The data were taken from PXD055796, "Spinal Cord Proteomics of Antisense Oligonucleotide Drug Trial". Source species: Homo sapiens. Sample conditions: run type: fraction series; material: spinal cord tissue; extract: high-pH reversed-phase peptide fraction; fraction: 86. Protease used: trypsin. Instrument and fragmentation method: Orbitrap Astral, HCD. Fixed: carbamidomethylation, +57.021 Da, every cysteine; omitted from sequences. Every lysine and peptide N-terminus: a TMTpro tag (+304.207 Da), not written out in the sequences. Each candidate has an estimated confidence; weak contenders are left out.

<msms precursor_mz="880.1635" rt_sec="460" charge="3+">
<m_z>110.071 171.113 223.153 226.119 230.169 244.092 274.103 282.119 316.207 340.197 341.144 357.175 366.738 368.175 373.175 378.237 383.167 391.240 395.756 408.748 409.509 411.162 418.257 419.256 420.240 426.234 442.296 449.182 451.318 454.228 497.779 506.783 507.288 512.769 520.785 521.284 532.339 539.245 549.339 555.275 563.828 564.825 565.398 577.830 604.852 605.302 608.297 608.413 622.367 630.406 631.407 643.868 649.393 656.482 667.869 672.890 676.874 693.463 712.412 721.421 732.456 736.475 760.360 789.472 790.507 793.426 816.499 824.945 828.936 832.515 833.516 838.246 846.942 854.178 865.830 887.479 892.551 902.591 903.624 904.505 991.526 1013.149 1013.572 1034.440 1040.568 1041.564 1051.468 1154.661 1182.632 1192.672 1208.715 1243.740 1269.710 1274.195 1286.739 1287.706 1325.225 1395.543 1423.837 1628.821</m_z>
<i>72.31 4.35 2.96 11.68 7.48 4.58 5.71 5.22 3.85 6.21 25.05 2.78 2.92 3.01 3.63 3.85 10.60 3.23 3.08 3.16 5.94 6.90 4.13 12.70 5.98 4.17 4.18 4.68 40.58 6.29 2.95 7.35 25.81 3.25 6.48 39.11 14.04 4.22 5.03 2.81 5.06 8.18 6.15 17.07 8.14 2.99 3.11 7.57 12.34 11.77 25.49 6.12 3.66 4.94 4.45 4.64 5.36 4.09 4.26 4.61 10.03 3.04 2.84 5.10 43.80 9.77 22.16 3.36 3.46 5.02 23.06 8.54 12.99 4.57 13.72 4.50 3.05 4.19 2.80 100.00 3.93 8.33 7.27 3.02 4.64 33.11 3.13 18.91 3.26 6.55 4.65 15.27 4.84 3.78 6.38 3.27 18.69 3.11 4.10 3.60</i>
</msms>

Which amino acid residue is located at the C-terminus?
K, lysine.

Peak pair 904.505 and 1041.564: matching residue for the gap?
Taking the difference yields 137.059, in agreement with histidine (H), residue mass 137.059.

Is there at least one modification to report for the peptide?
Yes. The peptide carries the following: citrullination on R17.

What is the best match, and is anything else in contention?
NLVTGDHIPTPQDLPQR(+0.98)K 0.90

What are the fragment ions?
{"110.071": "immonium H", "226.119": "internal PQ", "244.092": "internal QD", "274.103": "internal TGD", "341.144": "internal PQD", "357.175": "internal QDL", "408.748": "y4-NH3++", "411.162": "internal TGDH", "419.256": "b1", "451.318": "y1", "454.228": "internal PQDL", "512.769": "b7-NH3++", "521.284": "b7++", "532.339": "b2", "539.245": "internal PTPQD", "577.830": "b8++", "608.413": "y2", "631.407": "b3", "643.868": "y8++", "667.869": "b10-H2O++", "676.874": "b10++", "732.456": "b4", "736.475": "y3", "789.472": "b5", "816.499": "y4-NH3", "833.516": "y4", "846.942": "b13++", "887.479": "b6-NH3", "904.505": "b6", "1013.572": "a7", "1041.564": "b7", "1154.661": "b8", "1269.710": "y8-NH3", "1286.739": "y8"}

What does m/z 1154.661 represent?
At m/z 1154.661: b8, corresponding to the first 8 residues (NLVTGDHI), charge 1+.

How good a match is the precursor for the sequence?
The error is -1.8 ppm, given a calculated m/z of 880.1651.

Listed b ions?
b1, b2, b3, b4, b5, b6, b7, b8, b10 and b13.

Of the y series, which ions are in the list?
y1, y2, y3, y4 and y8.